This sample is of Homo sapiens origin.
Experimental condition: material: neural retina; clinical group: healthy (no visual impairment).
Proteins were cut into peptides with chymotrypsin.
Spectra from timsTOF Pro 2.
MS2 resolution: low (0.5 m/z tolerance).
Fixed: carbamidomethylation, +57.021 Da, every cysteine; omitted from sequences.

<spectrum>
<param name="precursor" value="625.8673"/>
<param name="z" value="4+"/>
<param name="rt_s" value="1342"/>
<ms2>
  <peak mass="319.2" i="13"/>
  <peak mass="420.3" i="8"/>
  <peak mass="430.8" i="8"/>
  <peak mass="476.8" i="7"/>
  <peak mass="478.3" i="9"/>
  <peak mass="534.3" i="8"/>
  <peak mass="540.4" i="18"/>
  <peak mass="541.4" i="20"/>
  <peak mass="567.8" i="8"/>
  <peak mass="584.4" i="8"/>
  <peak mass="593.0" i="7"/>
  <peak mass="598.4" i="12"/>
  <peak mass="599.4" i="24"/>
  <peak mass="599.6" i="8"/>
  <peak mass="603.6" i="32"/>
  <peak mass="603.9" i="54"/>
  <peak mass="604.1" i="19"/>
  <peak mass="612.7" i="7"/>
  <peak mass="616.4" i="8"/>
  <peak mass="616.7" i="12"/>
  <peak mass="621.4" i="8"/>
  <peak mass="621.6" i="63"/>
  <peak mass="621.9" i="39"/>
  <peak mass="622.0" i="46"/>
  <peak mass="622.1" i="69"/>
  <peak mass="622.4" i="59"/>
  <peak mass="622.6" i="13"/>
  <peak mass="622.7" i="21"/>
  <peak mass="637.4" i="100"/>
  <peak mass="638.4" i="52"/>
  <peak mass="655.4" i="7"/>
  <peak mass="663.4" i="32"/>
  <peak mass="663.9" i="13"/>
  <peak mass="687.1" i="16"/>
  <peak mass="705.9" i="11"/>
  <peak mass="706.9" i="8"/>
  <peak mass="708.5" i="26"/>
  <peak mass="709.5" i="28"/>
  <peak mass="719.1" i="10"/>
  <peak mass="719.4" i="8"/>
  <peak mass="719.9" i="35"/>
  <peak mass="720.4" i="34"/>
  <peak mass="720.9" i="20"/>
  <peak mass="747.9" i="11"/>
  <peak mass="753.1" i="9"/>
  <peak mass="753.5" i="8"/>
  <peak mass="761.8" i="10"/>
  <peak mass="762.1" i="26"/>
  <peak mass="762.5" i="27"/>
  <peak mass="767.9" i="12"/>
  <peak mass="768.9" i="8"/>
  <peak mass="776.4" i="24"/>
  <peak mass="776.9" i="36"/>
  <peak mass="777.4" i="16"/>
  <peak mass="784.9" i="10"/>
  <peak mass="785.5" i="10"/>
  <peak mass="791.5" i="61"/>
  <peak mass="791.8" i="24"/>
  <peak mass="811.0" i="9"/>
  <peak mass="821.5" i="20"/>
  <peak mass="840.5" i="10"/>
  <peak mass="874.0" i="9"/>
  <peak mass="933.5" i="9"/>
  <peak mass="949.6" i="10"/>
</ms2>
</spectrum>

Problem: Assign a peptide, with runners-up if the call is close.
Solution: KDIIRQPSEEEIIKLAPPPKKA [very high, 99%]

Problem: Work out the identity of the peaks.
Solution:
y_6 637.4
precursor-18^4 621.6
b_16^3 622.4
y_6 M+1 638.4
b_12^2 719.9
b_11^2 663.4
y_7 708.5
b_13^2 776.4
y_8 821.5
y_5 540.4
y_6^2 319.2
b_14^2 840.5
y_9 949.6
y_16^2 874.0
b_9^2 534.3

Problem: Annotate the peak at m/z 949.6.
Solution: m/z 949.6 represents y_9, namely the last 9 residues (KLAPPPKKA), charge 1+.